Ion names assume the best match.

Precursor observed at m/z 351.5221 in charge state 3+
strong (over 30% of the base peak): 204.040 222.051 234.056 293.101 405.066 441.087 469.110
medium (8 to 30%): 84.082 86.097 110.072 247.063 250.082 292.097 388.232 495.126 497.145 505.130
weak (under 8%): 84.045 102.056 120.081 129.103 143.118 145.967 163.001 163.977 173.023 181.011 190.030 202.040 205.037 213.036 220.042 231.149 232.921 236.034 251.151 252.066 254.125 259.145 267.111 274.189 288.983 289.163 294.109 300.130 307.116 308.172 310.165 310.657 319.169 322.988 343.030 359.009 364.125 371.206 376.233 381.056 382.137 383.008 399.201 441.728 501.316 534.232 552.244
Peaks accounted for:
274.189  y2 +RV
388.232  y3 +N
501.316  y4 +L
441.728  y7(2+) +HED
308.172  b3 +GLH
552.244  b5 +ED
371.206  y3-17
534.232  b5-18
143.118  a2
84.045  imm(E-18)
86.097  imm(L/I)
102.056  imm(E)
110.072  imm(H)
Peptide call: GLHEDLNRV
Confidence in the match: 90%
Other candidates: nothing close
Monoisotopic mass: 1051.5411 Da
Mass error: +3.2 ppm
Bonds covered: 5 of 8
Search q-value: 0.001
Residues the ladder does not order: G1-L2, E4-D5, R8-V9

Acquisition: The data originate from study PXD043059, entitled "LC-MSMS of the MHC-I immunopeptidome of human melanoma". The sample was obtained from Homo sapiens. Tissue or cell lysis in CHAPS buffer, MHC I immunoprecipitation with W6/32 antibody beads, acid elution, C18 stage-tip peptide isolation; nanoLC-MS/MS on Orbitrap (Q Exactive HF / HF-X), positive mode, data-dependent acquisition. Experimental condition: extract: MHC class I immunoprecipitated peptides. No protease was added before measurement.